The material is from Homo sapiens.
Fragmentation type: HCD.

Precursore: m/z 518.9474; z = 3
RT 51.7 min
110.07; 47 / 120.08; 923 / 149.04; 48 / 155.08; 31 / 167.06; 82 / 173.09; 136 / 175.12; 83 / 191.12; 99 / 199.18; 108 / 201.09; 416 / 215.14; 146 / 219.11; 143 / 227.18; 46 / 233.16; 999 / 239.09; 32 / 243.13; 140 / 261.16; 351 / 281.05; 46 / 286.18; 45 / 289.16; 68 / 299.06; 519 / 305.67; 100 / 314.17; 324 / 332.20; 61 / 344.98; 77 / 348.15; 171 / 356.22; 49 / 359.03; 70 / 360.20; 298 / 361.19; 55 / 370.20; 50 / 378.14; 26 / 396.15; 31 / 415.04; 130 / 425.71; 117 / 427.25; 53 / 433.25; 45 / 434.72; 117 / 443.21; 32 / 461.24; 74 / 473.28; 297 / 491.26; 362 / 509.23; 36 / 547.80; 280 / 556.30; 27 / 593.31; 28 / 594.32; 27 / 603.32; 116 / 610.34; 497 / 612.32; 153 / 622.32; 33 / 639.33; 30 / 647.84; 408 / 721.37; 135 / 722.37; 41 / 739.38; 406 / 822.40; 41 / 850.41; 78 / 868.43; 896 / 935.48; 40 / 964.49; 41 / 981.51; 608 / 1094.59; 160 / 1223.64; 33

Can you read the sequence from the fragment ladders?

The precursor ion at m/z 518.9474 carries charge 3+, so its neutral mass is 1553.820 Da.

y series, C-terminal residue first, counted from water plus a proton (19.018):
y1 175.12: +156.10 = R
y2 289.16: +114.04 = N
y3 360.20: +71.04 = A
y4 473.28: +113.08 = L/I
y5 610.34: +137.06 = H
y6 739.38: +129.04 = E
y7 868.43: +129.05 = E
y8 981.51: +113.08 = L/I
y9 1094.59: +113.08 = L/I
y10 1223.64: +129.05 = E
Last y ion to MH+: 331.19 = a gap, not read here

Take a proton (1.007) as the start and read the b series from the N-terminus:
b2 261.16: +260.15 = possibly F + L/I (order not shown)
b3 332.20: +71.04 = A
b4 461.24: +129.04 = E

So far the sequence reads <260.15>AELLEEHLANR, with masses in place of the unread parts. L = Leu or Ile.

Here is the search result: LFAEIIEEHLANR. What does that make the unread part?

LF weighs 260.152, for the gap of 260.15.
Whole peptide: calculated 1553.820 Da, measured 1553.820.

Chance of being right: 99%
What each peak is:
y1+ 175.12
y2+ 289.16
y3+ 360.20
y4+ 473.28
y5+ 610.34
y5++ 305.67
y6+ 739.38
y6++ 370.20
y7+ 868.43
y7++ 434.72
y8+ 981.51
y8++ 491.26
y9+ 1094.59
y9++ 547.80
y10+ 1223.64
y10++ 612.32
y11++ 647.84
y12++ 721.37
b2+ 261.16
b3+ 332.20
b4+ 461.24
y5-NH3+ 593.31
y6-H2O++ 361.19
y7-H2O+ 850.41
y7-H2O++ 425.71
y8-NH3+ 964.49
y10-H2O++ 603.32
y11-NH3++ 639.33
a2+ 233.16
a4+ 433.25
int(AE-CO) 173.09
int(FA-CO) 191.12
int(II-CO) 199.18
int(AE) 201.09
int(EI-CO) 215.14
int(FA) 219.11
int(II) 227.18
int(EI) 243.13
int(AEI) 314.17
int(FAE) 348.15
int(EII) 356.22
int(EEH-H2O) 378.14
int(EEH) 396.15
int(AEII) 427.25
int(IEEH) 509.23
imm(H) 110.07
imm(F) 120.08